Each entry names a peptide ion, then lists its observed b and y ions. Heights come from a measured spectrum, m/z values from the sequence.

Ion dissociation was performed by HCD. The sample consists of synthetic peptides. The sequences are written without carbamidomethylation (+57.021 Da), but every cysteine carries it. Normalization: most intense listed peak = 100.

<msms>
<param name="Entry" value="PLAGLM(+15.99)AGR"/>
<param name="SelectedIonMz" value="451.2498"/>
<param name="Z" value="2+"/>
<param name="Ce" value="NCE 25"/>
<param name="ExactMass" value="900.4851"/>
<mass>211.144 232.140 282.181 303.178 339.203 346.181 402.723 450.213 452.287 563.297 620.318 691.356 804.440</mass>
<RelativeIntensity>39 1 13 2 3 3 4 7 2 4 28 100 25</RelativeIntensity>
<label>"b2" "y2" "b3" "y3" "b4" "y7^2+" "y8^2+" "y4" "b5" "y5" "y6" "y7" "y8"</label>
</msms>

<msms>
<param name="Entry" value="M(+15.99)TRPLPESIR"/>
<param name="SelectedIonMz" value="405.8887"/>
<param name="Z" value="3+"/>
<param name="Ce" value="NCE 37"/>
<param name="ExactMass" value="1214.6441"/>
<mass>175.119 203.099 249.090 251.626 288.203 301.169 375.235 405.191 421.215 484.288 502.244 504.278 534.812 601.330 615.328 714.414 811.467</mass>
<RelativeIntensity>63 10 3 3 11 20 89 44 1 7 4 87 6 100 31 4 18</RelativeIntensity>
<label>"y1" "b3^2+" "b2" "b4^2+" "y2" "y5^2+" "y3" "b3" "b7^2+" "y8^2+" "b4" "y4" "y9^2+" "y5" "b5" "y6" "y7"</label>
</msms>

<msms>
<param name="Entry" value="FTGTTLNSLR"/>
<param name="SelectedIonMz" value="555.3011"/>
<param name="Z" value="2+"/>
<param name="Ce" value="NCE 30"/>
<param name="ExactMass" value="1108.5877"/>
<mass>175.119 249.123 288.203 306.145 352.208 375.235 407.193 481.767 489.278 602.362 703.410 735.367 804.457 861.479 962.527</mass>
<RelativeIntensity>11 29 3 1 1 6 2 3 20 22 30 3 12 100 20</RelativeIntensity>
<label>"y1" "b2" "y2" "b3" "y6^2+" "y3" "b4" "y9^2+" "y4" "y5" "y6" "b7" "y7" "y8" "y9"</label>
</msms>

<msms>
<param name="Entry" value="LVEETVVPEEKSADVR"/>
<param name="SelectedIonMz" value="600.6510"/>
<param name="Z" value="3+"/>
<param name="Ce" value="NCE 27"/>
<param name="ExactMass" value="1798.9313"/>
<mass>175.119 213.160 274.187 342.202 389.214 402.714 460.251 467.235 471.245 515.762 547.283 565.296 572.293 614.830 665.354 671.361 675.378 729.875 770.429 794.397 804.421 843.931 933.464 1030.516 1129.585 1228.653</mass>
<RelativeIntensity>3 44 52 9 1 2 1 2 4 57 5 25 2 10 29 2 2 30 1 100 4 10 2 69 9 1</RelativeIntensity>
<label>"y1" "b2" "y2" "b3" "y3" "y7^2+" "y4" "y8^2+" "b4" "y9^2+" "y5" "y10^2+" "b5" "y11^2+" "y12^2+" "b6" "y6" "y13^2+" "b7" "y14^2+" "y7" "y15^2+" "y8" "y9" "y10" "y11"</label>
</msms>

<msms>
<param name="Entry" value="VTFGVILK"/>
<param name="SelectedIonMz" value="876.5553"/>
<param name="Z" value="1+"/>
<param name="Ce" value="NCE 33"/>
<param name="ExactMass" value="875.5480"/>
<mass>147.113 201.123 260.197 373.281 405.213 504.282 617.366 676.439 730.450</mass>
<RelativeIntensity>15 7 27 32 11 100 47 16 7</RelativeIntensity>
<label>"y1" "b2" "y2" "y3" "b4" "b5" "b6" "y6" "b7"</label>
</msms>

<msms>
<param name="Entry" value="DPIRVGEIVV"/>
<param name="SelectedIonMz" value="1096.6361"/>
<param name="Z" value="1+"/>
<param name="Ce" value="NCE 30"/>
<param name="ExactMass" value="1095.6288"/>
<mass>482.272 767.405 884.556 979.557 981.609</mass>
<RelativeIntensity>1 3 1 1 100</RelativeIntensity>
<label>"b4" "b7" "y8" "b9" "y9"</label>
</msms>

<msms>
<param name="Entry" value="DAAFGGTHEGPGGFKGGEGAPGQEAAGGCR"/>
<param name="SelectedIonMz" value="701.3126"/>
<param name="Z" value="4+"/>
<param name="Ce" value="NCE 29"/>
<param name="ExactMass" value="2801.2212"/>
<mass>175.119 187.071 258.108 260.618 296.137 335.150 392.171 405.177 424.688 449.193 462.198 501.725 519.220 520.230 537.243 591.267 620.267 652.294 720.309 728.328 737.995 743.839 757.326 772.350 800.024 836.871 848.368 849.047 865.382 872.726 886.369 896.405 900.900 905.389 943.390 949.427 958.937 977.938 1002.442 1023.458 1040.443 1041.967 1097.465 1106.488 1142.007 1142.512 1154.486 1301.555 1543.692</mass>
<RelativeIntensity>4 36 49 5 4 2 14 7 3 92 4 55 1 94 2 74 1 3 51 1 16 2 5 20 11 3 8 10 5 9 6 2 100 17 8 5 3 22 9 2 2 17 5 8 3 3 3 13 3</RelativeIntensity>
<label>"y1" "b2" "b3" "y5^2+" "y6^2+" "y2" "y3" "b4" "y8^2+" "y4" "b5" "y10^2+" "b6" "y5" "y11^2+" "y6" "b7" "b22^3+" "y7" "y23^3+" "b24^3+" "b16^2+" "b8" "b17^2+" "y26^3+" "b18^2+" "y8" "y27^3+" "b19^2+" "y28^3+" "b9" "y29^3+" "b20^2+" "y9" "b10" "b21^2+" "y21^2+" "b22^2+" "y10" "y22^2+" "b11" "b23^2+" "b12" "b24^2+" "b25^2+" "y24^2+" "b13" "b14" "b17"</label>
</msms>

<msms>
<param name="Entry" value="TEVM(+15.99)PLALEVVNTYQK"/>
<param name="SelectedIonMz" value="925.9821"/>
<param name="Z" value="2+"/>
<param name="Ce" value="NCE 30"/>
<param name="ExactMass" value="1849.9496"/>
<mass>147.113 231.098 275.171 330.166 438.235 477.201 539.282 653.325 687.338 687.885 752.394 758.375 761.403 851.462 980.505 1093.589 1164.626 1277.710 1374.763 1521.798 1620.867</mass>
<RelativeIntensity>6 33 4 48 5 36 5 21 3 17 20 4 14 15 23 30 30 5 100 5 2</RelativeIntensity>
<label>"y1" "b2" "y2" "b3" "y3" "b4" "y4" "y5" "b6" "y12^2+" "y6" "b7" "y13^2+" "y7" "y8" "y9" "y10" "y11" "y12" "y13" "y14"</label>
</msms>

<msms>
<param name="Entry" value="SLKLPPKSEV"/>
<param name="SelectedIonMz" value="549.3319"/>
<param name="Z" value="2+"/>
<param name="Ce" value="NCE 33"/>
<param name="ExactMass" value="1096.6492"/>
<mass>118.086 201.123 270.181 328.684 329.218 334.161 426.271 442.302 449.274 462.256 559.309 656.361 769.445 897.540</mass>
<RelativeIntensity>2 4 2 2 5 1 2 26 4 2 10 100 13 6</RelativeIntensity>
<label>"y1" "b2" "b5^2+" "y6^2+" "b3" "y3" "b8^2+" "b4" "y8^2+" "y4" "y5" "y6" "y7" "y8"</label>
</msms>

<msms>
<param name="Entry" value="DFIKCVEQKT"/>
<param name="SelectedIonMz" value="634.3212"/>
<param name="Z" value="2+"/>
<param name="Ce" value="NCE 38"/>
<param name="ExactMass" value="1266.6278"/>
<mass>120.066 248.160 263.103 376.187 446.731 503.273 504.282 505.262 576.808 604.330 664.312 763.381 764.361 892.456 1020.482</mass>
<RelativeIntensity>32 55 100 17 8 7 8 7 4 7 25 15 21 32 4</RelativeIntensity>
<label>"y1" "y2" "b2" "b3" "y7^2+" "y8^2+" "b4" "y4" "y9^2+" "y5" "b5" "b6" "y6" "y7" "b8"</label>
</msms>

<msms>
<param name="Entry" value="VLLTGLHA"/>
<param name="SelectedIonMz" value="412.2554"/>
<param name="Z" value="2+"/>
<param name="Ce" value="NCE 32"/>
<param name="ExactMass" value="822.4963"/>
<mass>213.160 227.114 340.198 397.219 498.267 597.397 611.351 724.435</mass>
<RelativeIntensity>39 100 8 19 46 9 61 17</RelativeIntensity>
<label>"b2" "y2" "y3" "y4" "y5" "b6" "y6" "y7"</label>
</msms>

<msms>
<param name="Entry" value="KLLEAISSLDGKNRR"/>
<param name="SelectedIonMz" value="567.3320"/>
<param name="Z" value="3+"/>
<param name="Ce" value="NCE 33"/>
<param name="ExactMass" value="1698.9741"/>
<mass>175.119 242.186 315.693 355.270 473.265 516.781 564.319 573.323 608.841 630.379 673.363 685.388 729.905 745.406 786.447</mass>
<RelativeIntensity>43 8 43 4 2 7 2 12 31 18 47 2 100 2 59</RelativeIntensity>
<label>"y1" "b2" "y5^2+" "b3" "y8^2+" "y9^2+" "b11^2+" "y10^2+" "y11^2+" "y5" "y12^2+" "b13^2+" "y13^2+" "y6" "y14^2+"</label>
</msms>